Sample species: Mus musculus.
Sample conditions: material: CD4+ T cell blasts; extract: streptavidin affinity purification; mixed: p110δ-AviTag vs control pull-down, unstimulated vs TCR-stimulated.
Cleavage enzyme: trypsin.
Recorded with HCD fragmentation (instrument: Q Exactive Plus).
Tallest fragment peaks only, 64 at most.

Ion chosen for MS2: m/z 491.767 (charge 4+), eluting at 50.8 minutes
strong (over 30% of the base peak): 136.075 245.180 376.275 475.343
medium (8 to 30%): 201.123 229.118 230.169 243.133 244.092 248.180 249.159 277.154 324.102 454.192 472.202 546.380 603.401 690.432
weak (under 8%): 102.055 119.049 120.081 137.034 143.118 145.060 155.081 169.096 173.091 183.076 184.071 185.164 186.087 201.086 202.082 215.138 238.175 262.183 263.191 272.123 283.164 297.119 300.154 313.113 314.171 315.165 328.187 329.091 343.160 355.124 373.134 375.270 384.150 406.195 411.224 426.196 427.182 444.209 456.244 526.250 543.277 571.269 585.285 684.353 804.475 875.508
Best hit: VEAGDVIYIEANSGAVK(tmt), firm
Modified residues: a TMT 6/10/11-plex tag on K17
Elemental formula: C84[13C]4H143N20[15N]O29
Calculated monoisotopic mass: 1963.0465 Da
Source protein: RuvB-like 1 (Ruvbl1, P60122)
Residues: 185-201
Taxon: Mus musculus
Stretches of unproven order: V1-E2, G4-D5, Y8-E10
Matched peaks: y_1 +K(tmt) (376.275), y_2 +V (475.343), y_2^2+ (238.175), y_3 +A (546.380), y_4 +G (603.401), y_5 +S (690.432), y_6 +N (804.475), y_7 +A (875.508), b_2 +VE (229.118), b_3 +A (300.154), b_5 +GD (472.202), b_6 +V (571.269), b_7 +I (684.353), b_5-18 (454.192), a_2 (201.123), a_5 (444.209), a_6 (543.277), internal-SG (145.060), internal-EA-28 (173.091), internal-EA-18 (183.076), internal-NS-18 (184.071), internal-AN (186.087), internal-EA (201.086), internal-NS (202.082), internal-IE-28 (215.138), internal-IE (243.133), internal-AGD (244.092), internal-IY-28 (249.159), internal-GDV (272.123), internal-IY (277.154), internal-IEA (314.171), internal-SGAV (315.165), internal-DVI (328.187), internal-AGDV (343.160), internal-EAGD (373.134), internal-YIE (406.195), Imm-E (102.055), Imm-Y (136.075), intact tag (230.169)